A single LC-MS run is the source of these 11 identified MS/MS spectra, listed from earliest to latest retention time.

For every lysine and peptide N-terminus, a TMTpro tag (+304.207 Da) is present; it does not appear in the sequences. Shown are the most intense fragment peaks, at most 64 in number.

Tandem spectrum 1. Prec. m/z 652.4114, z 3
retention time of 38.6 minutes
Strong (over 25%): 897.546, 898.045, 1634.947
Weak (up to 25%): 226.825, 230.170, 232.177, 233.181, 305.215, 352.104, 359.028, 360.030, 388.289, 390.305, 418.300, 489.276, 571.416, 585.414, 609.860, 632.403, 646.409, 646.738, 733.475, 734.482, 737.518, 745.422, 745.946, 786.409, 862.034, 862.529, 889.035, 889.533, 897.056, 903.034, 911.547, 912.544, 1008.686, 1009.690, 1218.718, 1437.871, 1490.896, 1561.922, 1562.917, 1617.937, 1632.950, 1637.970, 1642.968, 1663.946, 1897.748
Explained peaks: 305.215 [cleaved tag] | 489.276 [y4] | 585.414 [b2^2] | 609.860 [y8^2] | 646.409 [parent-H2O^3] | 646.738 [parent-NH3^3] | 737.518 [b1] | 786.409 [y7] | 1218.718 [y8]
Ranked matches:
* KKPAEINSR (prob. 90%)

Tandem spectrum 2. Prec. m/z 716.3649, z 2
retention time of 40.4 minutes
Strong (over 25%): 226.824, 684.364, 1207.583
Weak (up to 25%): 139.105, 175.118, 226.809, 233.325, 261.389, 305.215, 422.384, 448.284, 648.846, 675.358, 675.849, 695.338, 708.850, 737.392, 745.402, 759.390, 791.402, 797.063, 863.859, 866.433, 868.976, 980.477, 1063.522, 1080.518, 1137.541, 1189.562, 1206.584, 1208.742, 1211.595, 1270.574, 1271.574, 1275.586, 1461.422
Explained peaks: 175.118 [y1] | 305.215 [cleaved tag] | 684.364 [parent-CH4SO^2] | 695.338 [b3] | 737.392 [y6] | 759.390 [b4-CH4SO] | 866.433 [y7] | 980.477 [y8] | 1080.518 [b7-CH4SO]
Ranked matches:
* M(ox)NEQYSALR (prob. 90%)

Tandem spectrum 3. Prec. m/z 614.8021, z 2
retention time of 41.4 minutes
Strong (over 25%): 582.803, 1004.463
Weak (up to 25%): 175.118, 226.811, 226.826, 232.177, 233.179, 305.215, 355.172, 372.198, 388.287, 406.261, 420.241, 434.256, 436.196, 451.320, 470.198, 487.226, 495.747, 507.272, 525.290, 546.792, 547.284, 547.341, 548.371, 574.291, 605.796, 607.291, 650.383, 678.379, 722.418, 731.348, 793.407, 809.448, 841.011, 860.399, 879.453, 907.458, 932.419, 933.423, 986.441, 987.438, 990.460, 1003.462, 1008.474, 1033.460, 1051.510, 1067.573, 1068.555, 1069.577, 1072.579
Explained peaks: 175.118 [y1] | 305.215 [cleaved tag] | 372.198 [y3-CH4SO] | 406.261 [a1] | 434.256 [b1] | 436.196 [y3] | 487.226 [y4-CH4SO] | 547.341 [b2] | 582.803 [parent-CH4SO^2] | 605.796 [parent-H2O^2] | 650.383 [a3] | 678.379 [b3] | 731.348 [y6-CH4SO] | 793.407 [b4] | 879.453 [a5] | 907.458 [b5]
Ranked matches:
* ELMDNM(ox)R (prob. 90%)

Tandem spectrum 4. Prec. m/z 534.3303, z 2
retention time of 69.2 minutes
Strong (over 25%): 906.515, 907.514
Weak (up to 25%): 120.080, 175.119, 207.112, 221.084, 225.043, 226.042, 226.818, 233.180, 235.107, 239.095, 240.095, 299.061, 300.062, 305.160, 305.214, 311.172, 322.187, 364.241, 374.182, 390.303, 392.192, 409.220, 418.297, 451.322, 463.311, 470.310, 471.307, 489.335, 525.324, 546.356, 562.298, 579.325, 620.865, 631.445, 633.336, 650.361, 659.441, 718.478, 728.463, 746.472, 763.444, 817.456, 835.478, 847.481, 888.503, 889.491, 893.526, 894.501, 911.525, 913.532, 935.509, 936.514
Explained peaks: 120.080 [F immonium] | 175.119 [y1] | 305.160 [y2-NH3] | 305.214 [cleaved tag] | 322.187 [y2] | 390.303 [a1] | 392.192 [y3-NH3] | 409.220 [y3] | 418.297 [b1] | 489.335 [b2] | 525.324 [parent-H2O^2] | 546.356 [b3] | 562.298 [y5-NH3] | 579.325 [y5] | 631.445 [a4] | 633.336 [y6-NH3] | 650.361 [y6] | 659.441 [b4] | 718.478 [a5] | 728.463 [b5-H2O] | 746.472 [b5]
Ranked matches:
* IAGLSFR (prob. 99%)

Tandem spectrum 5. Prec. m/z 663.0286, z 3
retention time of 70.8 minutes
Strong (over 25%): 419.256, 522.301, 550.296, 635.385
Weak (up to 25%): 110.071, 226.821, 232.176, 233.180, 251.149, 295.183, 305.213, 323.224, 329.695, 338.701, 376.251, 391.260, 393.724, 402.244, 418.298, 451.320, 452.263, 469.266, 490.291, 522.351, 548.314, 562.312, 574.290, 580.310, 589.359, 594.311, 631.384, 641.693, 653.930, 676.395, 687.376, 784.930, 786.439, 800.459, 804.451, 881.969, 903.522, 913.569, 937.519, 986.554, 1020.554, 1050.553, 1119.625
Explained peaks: 110.071 [H immonium] | 305.213 [cleaved tag] | 376.251 [b1] | 402.244 [y4] | 469.266 [y9^2] | 490.291 [b2] | 574.290 [y6] | 589.359 [b3] | 594.311 [b8^2] | 641.693 [parent-CH4SO^3] | 676.395 [b4] | 687.376 [y7] | 786.439 [b5-H2O] | 800.459 [y8] | 804.451 [b5] | 903.522 [b6] | 937.519 [y9] | 986.554 [b7-CH4SO] | 1020.554 [y10-CH4SO] | 1050.553 [b7] | 1119.625 [y11-CH4SO]
Ranked matches:
* ANVSQVM(ox)HIIGDVAGR (prob. 99%)

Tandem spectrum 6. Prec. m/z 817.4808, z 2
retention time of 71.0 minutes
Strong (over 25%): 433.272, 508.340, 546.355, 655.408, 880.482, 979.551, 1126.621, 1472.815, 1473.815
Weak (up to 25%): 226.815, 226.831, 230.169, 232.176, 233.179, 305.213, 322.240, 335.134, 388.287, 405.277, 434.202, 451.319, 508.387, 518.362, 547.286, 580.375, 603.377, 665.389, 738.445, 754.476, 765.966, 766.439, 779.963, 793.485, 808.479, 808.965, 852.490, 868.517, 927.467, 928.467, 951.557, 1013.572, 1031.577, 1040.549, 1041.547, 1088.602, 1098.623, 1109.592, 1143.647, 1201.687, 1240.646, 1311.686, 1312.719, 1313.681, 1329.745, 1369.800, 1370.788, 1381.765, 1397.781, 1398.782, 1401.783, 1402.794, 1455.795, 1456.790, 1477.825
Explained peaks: 305.213 [cleaved tag] | 335.134 [int(GYN)] | 405.277 [a1] | 433.272 [b1] | 434.202 [int(GYNV)] | 508.340 [y2] | 518.362 [a2] | 546.355 [b2] | 580.375 [int(FK)] | 603.377 [b3] | 655.408 [y3] | 738.445 [a4] | 754.476 [y4] | 766.439 [b4] | 779.963 [b8^2] | 793.485 [int(NVFK)] | 808.479 [parent-H2O^2] | 808.965 [parent-NH3^2] | 852.490 [a5] | 868.517 [y5] | 880.482 [b5] | 951.557 [a6] | 979.551 [b6] | 1031.577 [y6] | 1088.602 [y7] | 1098.623 [a7] | 1109.592 [b7-NH3] | 1126.621 [b7] | 1201.687 [y8]
Ranked matches:
* QLGYNVFKG (prob. 99%)

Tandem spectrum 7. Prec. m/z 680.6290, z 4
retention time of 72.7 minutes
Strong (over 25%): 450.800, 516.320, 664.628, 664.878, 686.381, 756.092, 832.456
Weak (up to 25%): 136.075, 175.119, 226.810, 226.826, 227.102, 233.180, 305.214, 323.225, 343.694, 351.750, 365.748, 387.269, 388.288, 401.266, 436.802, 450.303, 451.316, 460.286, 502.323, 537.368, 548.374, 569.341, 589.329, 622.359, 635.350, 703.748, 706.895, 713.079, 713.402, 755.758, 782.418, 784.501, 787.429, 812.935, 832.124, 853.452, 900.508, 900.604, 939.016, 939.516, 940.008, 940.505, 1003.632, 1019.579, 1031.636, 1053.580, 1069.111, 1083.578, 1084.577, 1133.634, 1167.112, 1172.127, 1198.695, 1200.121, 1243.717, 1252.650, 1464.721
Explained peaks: 136.075 [Y immonium] | 175.119 [y1] | 305.214 [cleaved tag] | 365.748 [b4^2] | 401.266 [b5^2] | 450.800 [b6^2] | 516.320 [b7^2] | 622.359 [b9^2] | 635.350 [y5] | 664.628 [parent-CH4SO^4] | 664.878 [parent-CH4SO^4 13C] | 782.418 [y6] | 784.501 [b5-NH3] | 1031.636 [b7] | 1243.717 [b9]
Ranked matches:
* RGVLAVMPDM(ox)DKFPYTVR (prob. 90%)

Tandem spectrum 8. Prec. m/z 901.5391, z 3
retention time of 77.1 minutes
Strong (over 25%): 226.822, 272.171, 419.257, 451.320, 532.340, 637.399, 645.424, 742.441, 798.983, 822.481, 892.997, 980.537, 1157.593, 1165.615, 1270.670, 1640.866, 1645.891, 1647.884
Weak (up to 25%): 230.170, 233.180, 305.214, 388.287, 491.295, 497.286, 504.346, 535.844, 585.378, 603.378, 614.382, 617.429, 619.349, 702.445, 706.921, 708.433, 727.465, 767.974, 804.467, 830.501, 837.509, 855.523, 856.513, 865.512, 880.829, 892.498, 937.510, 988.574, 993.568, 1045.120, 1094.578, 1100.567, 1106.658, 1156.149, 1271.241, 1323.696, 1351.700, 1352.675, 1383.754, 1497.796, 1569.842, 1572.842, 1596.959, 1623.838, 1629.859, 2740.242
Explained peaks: 305.214 [cleaved tag] | 451.320 [y1] | 497.286 [y5^2] | 535.844 [b4^2] | 585.378 [b5^2] | 614.382 [y2] | 706.921 [b8^2] | 727.465 [y3] | 742.441 [b9^2] | 798.983 [b10^2] | 855.523 [b11^2] | 856.513 [y4] | 988.574 [b13^2] | 993.568 [y5] | 1045.120 [b14^2] | 1106.658 [y6] | 1596.959 [b10]
Ranked matches:
* KAYVVGEGALIHELYK (prob. 99%)
Looks chimeric with: NLLGYDNAWK, 2+, precursor 901.51. Ions: 532.340 [b2] | 637.399 [y2] | 645.424 [b3] | 702.445 [b4] | 708.433 [y3] | 822.481 [y4] | 865.512 [b5] | 937.510 [y5] | 980.537 [b6] | 1094.578 [b7] | 1100.567 [y6] | 1157.593 [y7] | 1165.615 [b8] | 1270.670 [y8] | 1351.700 [b9] | 1383.754 [y9]

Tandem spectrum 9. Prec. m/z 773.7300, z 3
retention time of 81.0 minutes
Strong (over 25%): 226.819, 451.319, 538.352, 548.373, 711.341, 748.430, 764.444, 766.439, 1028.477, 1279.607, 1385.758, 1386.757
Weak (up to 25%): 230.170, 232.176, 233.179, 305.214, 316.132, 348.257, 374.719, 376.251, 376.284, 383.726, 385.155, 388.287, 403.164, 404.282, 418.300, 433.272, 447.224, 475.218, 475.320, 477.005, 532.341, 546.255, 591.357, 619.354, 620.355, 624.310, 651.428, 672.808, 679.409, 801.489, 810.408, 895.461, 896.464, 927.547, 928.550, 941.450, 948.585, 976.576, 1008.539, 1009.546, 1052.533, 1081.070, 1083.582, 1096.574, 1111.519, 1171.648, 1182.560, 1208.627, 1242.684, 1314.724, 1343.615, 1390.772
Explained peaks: 305.214 [cleaved tag] | 316.132 [int(PAM(ox))] | 376.284 [a1] | 403.164 [int(PAM(ox)S)] | 404.282 [b1] | 475.320 [b2] | 532.341 [b3] | 624.310 [y6] | 679.409 [b4] | 711.341 [y7] | 748.430 [b5-H2O] | 766.439 [b5] | 810.408 [y8] | 941.450 [y9] | 948.585 [a7] | 976.576 [b7] | 1028.477 [y10] | 1111.519 [y11-CH4SO] | 1182.560 [y12-CH4SO] | 1279.607 [y13-CH4SO] | 1343.615 [y13]
Ranked matches:
* VAGFSPIPAM(ox)SMVSYASGAR (prob. 99%)
Looks chimeric with: AGWFELSK, 2+, precursor 773.45. Ions: 433.272 [b2] | 451.319 [y1] | 538.352 [y2] | 619.354 [b3] | 895.461 [b5] | 927.547 [y5] | 1008.539 [b6]

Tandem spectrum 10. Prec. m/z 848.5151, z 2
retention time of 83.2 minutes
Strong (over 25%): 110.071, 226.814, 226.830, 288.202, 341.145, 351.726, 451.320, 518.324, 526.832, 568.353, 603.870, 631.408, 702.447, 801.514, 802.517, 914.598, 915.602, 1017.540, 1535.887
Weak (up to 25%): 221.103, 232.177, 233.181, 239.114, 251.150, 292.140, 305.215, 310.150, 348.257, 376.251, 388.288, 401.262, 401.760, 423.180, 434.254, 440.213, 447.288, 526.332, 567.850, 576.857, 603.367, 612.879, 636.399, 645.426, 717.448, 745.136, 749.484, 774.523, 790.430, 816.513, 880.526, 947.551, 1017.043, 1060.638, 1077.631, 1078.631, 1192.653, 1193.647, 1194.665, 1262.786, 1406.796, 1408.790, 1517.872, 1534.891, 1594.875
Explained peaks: 305.215 [cleaved tag] | 434.254 [b1] | 451.320 [y1] | 636.399 [y3] | 717.448 [b4] | 749.484 [y4] | 816.513 [b5] | 880.526 [y5] | 947.551 [b6] | 1060.638 [b7] | 1262.786 [y9]
Ranked matches:
* ELGIVMLANK (prob. 90%)
Looks chimeric with: AAAIAVIHTAMPAGDVWTIDQNKDLR, 4+, precursor 847.22. Ions: 288.202 [y2] | 447.288 [b2] | 518.324 [b3] | 631.408 [b4] | 702.447 [b5] | 801.514 [b6] | 914.598 [b7] | 1077.631 [y6] | 1192.653 [y7] | 1406.796 [y9]

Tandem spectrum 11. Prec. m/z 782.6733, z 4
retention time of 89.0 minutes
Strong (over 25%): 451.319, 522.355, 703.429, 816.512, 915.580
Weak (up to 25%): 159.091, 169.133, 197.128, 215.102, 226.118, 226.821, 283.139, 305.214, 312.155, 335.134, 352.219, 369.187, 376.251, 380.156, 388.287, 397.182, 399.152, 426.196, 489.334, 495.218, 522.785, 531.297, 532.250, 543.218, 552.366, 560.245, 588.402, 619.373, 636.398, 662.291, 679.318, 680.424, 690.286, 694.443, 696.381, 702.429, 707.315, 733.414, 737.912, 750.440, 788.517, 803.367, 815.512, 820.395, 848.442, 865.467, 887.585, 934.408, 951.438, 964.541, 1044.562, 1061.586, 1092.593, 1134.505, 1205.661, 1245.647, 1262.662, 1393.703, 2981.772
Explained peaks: 169.133 [int(VP-CO)] | 197.128 [int(VP)] | 215.102 [int(VD)] | 226.118 [int(PQ)] | 283.139 [int(PQG)] | 305.214 [cleaved tag] | 312.155 [int(PVD)] | 335.134 [int(GNY)] | 376.251 [b1] | 397.182 [int(PQGN)] | 426.196 [int(PVDN)] | 451.319 [y1] | 489.334 [b2] | 522.355 [y2] | 522.785 [y7-NH3^2] | 531.297 [y7^2] | 560.245 [int(PQGNY)] | 588.402 [b3] | 619.373 [y3-NH3] | 636.398 [y3] | 703.429 [b4] | 707.315 [int(PQGNYF)] | 733.414 [y4-NH3] | 750.440 [y4] | 788.517 [a5] | 816.512 [b5] | 848.442 [y5-NH3] | 865.467 [y5] | 887.585 [a6] | 915.580 [b6] | 964.541 [y6] | 1044.562 [y7-NH3] | 1061.586 [y7] | 1262.662 [y10] | 1393.703 [y11]
Ranked matches:
* ALVDIVPQGNYFLMGGSPVDNNAK (prob. 99%)

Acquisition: The protein sample was treated with trypsin for digestion. Analysis was carried out on Orbitrap Fusion Lumos.